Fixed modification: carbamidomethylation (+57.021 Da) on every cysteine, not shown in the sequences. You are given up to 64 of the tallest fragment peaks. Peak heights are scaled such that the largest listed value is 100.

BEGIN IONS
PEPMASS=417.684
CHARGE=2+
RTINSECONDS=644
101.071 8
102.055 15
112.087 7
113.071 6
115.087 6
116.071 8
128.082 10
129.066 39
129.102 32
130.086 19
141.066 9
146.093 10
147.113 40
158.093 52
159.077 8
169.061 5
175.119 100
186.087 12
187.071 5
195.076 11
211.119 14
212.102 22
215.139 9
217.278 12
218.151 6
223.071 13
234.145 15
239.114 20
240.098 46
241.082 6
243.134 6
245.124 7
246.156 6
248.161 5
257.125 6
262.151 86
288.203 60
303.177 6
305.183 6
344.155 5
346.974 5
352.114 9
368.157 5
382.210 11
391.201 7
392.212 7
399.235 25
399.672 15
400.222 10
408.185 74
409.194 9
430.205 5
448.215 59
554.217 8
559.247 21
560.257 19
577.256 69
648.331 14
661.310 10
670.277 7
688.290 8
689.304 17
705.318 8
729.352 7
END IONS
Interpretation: EAGDAESR - 80%
Fragment matches: 102.055 is a1; 112.087 is Imm-R-NH3; 158.093 is y1-NH3; 175.119 is y1; 240.098 is b3-H2O; 245.124 is y2-NH3; 262.151 is y2; 344.155 is y7-H2O(2+); 559.247 is y5-H2O; 577.256 is y5; 688.290 is y7-NH3; 705.318 is y7
Looks chimeric with: NAANASASK/2 at m/z 417.21, with 147.113 is y1; 186.087 is b2; 234.145 is y2; 257.125 is b3; 305.183 is y3; 392.212 is y4; 648.331 is y7

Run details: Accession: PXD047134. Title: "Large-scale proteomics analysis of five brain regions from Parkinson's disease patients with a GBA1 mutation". The sample under study is from Homo sapiens. The digest was prepared with trypsin. Instrument: Q Exactive HF (fragmentation by HCD).